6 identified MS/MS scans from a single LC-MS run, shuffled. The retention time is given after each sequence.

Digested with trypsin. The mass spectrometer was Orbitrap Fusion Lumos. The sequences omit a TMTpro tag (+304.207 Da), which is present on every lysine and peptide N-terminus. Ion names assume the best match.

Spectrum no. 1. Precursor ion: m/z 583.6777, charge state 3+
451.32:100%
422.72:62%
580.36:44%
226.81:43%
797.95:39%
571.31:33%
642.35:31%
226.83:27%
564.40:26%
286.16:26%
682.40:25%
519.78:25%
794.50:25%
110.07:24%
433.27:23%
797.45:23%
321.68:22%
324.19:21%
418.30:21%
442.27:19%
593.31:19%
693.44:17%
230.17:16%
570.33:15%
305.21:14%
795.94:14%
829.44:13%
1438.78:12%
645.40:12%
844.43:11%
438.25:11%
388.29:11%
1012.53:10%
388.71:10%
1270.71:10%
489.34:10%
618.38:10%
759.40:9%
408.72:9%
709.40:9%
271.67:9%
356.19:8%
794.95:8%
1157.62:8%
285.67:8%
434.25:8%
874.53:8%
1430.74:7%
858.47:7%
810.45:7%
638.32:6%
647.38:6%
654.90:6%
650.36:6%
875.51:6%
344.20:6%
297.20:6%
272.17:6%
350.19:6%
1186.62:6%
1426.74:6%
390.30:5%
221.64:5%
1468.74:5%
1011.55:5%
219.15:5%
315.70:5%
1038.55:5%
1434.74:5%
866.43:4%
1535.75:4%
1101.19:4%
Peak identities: intact tag = 305.21, b3 2+ = 324.19, b4 2+ = 388.71, b5 2+ = 438.25, y1 = 451.32, b6 2+ = 519.78, y2 = 564.40, b7 2+ = 593.31, b3 = 647.38, b4-NH3 = 759.40, b5-NH3 = 858.47, y4 = 874.53, b6 = 1038.55, y8-H2O = 1270.71
Interpretation: RADEVYFLK (prob. 99%)
Elution time: 65.8 minutes

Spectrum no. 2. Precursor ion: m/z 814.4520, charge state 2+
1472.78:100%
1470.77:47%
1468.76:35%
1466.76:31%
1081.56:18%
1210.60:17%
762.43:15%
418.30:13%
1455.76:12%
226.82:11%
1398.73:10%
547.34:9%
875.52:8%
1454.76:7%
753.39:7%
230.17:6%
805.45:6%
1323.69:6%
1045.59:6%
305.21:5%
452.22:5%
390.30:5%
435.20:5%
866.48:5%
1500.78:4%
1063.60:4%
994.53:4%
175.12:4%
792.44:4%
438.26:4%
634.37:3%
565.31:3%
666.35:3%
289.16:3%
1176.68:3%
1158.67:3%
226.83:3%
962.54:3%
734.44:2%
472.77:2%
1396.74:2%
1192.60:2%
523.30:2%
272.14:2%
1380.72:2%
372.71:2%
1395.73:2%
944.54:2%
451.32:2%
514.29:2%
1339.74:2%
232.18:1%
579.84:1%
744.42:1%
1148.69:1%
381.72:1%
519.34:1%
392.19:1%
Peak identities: y1 = 175.12, y3-NH3 = 272.14, y3 = 289.16, intact tag = 305.21, a1 = 390.30, b1 = 418.30, y4-NH3 = 435.20, y4 = 452.22, a2 = 519.34, b2 = 547.34, y5 = 565.31, b3 = 634.37, y6 = 666.35, a4 = 734.44, b4-H2O = 744.42, y7 = 753.39, b4 = 762.43, precursor-H2O 2+ = 805.45, y8 = 866.48, b5 = 875.52, b6-H2O = 944.54, b6 = 962.54, y9 = 994.53, b7-H2O = 1045.59, b7 = 1063.60, y10 = 1081.56, a8 = 1148.69, b8-H2O = 1158.67, b8 = 1176.68, y11-H2O = 1192.60, y11 = 1210.60, b9 = 1339.74
Interpretation: LESQISTLYGGR (prob. 99%)
Elution time: 68.8 minutes

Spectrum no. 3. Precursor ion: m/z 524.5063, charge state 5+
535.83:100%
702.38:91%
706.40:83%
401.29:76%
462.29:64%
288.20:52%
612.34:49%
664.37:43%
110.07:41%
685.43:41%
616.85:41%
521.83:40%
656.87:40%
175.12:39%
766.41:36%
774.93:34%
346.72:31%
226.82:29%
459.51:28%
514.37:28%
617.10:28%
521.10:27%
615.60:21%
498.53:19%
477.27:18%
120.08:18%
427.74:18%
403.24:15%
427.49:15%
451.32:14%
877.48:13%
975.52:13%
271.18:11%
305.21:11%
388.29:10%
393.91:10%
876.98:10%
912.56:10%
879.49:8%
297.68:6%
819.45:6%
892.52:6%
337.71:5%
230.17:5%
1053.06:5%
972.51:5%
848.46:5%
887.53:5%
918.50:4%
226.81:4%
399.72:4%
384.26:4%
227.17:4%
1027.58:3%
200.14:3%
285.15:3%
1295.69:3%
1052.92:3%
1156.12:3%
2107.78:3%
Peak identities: immonium H = 110.07, immonium F = 120.08, y1 = 175.12, internal-IL = 227.17, y2-NH3 = 271.18, internal-QVG = 285.15, y2 = 288.20, intact tag = 305.21, y3-NH3 = 384.26, y3 = 401.29, b5 3+ = 403.24, b3 2+ = 462.29, y4 = 514.37, precursor-NH3 5+ = 521.10, b4 2+ = 535.83, b10 3+ = 612.34, y11 2+ = 656.87, b12 3+ = 664.37, y6 = 685.43, b13 3+ = 702.38, y12 2+ = 706.40, y13 2+ = 774.93, y14 2+ = 848.46, y15 2+ = 876.98, y15 2+ iso1 = 877.48, y8 = 912.56, y9 = 1027.58, b13 2+ = 1053.06
Interpretation: EKGFHVERDQVGNILIR (prob. 99%)
Elution time: 59.6 minutes

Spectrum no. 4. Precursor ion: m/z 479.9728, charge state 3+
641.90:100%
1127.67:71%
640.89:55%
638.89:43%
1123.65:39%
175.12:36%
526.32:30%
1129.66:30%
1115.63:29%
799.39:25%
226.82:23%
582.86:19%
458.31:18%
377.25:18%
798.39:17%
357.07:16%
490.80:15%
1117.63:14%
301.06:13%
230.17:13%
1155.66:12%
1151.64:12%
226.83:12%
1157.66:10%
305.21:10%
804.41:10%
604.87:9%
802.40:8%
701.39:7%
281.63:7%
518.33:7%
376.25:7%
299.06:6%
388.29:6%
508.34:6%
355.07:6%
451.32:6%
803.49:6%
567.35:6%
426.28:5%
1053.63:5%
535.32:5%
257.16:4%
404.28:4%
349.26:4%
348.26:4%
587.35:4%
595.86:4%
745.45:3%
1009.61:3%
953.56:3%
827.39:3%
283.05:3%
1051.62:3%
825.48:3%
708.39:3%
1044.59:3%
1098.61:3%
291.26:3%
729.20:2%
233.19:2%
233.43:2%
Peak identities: y1 = 175.12, y2-NH3 = 257.16, intact tag = 305.21, b2 2+ = 426.28, y4 = 458.31, b3 2+ = 490.80, b4 2+ = 526.32, b5 2+ = 582.86, y5 = 587.35, y6 = 701.39
Interpretation: KNEALVR (prob. 99%)
Elution time: 40.1 minutes

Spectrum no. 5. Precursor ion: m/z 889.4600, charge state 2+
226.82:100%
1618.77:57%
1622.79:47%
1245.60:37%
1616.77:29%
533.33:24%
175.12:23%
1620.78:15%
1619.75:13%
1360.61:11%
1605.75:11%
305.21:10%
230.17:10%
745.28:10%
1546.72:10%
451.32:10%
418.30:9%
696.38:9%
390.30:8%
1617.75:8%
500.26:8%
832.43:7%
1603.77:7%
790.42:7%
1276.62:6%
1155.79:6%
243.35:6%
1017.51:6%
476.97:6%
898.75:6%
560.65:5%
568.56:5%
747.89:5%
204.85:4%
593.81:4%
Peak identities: y1 = 175.12, intact tag = 305.21, a1 = 390.30, b1 = 418.30, b2 = 533.33, b3 = 696.38, y7 = 832.43, b6 = 1017.51, y10 = 1245.60, b8 = 1276.62, y11 = 1360.61, b11 = 1603.77
Interpretation: LDYYSAMQVLDR (prob. 99%)
Elution time: 82.8 minutes

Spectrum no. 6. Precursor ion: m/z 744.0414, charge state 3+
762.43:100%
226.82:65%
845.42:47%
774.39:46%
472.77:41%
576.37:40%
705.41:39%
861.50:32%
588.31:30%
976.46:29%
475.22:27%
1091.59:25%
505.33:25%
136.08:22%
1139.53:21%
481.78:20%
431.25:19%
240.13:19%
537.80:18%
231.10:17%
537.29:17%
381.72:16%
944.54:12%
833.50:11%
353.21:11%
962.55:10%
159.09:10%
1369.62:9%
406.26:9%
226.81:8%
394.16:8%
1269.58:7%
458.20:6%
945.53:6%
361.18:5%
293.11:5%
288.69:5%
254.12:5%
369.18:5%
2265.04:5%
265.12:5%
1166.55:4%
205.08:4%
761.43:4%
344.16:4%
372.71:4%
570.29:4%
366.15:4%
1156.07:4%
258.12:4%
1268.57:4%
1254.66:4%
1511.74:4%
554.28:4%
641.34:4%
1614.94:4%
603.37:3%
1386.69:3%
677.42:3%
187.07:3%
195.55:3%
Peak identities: immonium Y = 136.08, immonium W = 159.09, y2-H2O = 187.07, y2 = 205.08, internal-TE = 231.10, internal-AW = 258.12, internal-EY-CO = 265.12, internal-EY = 293.11, y3-NH3 = 344.16, y3 = 361.18, internal-YMA = 366.15, internal-TEY = 394.16, b1 = 406.26, y4-NH3 = 458.20, y4 = 475.22, b2 = 505.33, y5-H2O = 570.29, b3 = 576.37, y5 = 588.31, a4 = 677.42, b4 = 705.41, b5 = 762.43, y6 = 774.39, a6 = 833.50, y7 = 845.42, b6 = 861.50, b7-H2O = 944.54, b7 = 962.55, y8 = 976.46, b8 = 1091.59, y9 = 1139.53, b9 = 1254.66, y10 = 1268.57, y11 = 1369.62
Interpretation: TVAEGVTEYMAWLNRDA (prob. 99%)
Elution time: 89.3 minutes